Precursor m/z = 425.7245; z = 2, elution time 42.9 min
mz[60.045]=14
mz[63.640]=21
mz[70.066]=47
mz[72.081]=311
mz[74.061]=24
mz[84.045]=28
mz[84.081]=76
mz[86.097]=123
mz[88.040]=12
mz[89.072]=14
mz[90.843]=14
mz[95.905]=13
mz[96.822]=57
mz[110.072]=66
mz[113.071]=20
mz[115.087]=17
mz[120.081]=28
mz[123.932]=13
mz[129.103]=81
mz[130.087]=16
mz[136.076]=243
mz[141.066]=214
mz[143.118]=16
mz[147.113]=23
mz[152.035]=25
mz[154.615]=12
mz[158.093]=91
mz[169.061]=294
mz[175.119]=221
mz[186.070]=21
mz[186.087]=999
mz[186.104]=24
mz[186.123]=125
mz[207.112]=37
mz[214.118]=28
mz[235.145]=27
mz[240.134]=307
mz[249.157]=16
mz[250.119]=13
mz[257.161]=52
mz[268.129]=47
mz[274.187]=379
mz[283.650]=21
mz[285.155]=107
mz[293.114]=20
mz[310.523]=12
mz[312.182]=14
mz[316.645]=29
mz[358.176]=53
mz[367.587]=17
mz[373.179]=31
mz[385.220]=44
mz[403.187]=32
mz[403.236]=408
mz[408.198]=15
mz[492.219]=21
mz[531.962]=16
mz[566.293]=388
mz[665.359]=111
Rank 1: ANVYEVR, confident
Mods: none
Precursor error: -0.0 ppm
Explained intensity: 63%
Organism: Escherichia coli
Observed mass: 849.434 Da
Order not shown by the fragments: A1-N2, Y4-E5
Annotation: 72.081 [immonium V], 84.045 [immonium E-H2O], 136.076 [immonium Y], 158.093 [a2], 169.061 [b2-NH3], 175.119 [y1], 186.087 [b2], 186.123 [int(NV-CO)], 214.118 [int(NV)], 257.161 [a3], 268.129 [b3-NH3], 274.187 [y2], 283.650 [y4++], 285.155 [b3], 293.114 [int(YE)], 385.220 [y3-H2O], 566.293 [y4], 665.359 [y5]

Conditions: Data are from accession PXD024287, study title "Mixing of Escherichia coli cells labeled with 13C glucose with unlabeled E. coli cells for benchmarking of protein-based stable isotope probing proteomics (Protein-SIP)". organism=Escherichia coli. Recorded for this sample: strain: K-12; material: cell pellet; medium: M9 minimal medium with glucose. Proteins were cut into peptides with trypsin. Fragmentation was carried out by HCD, with Q Exactive Plus as the instrument.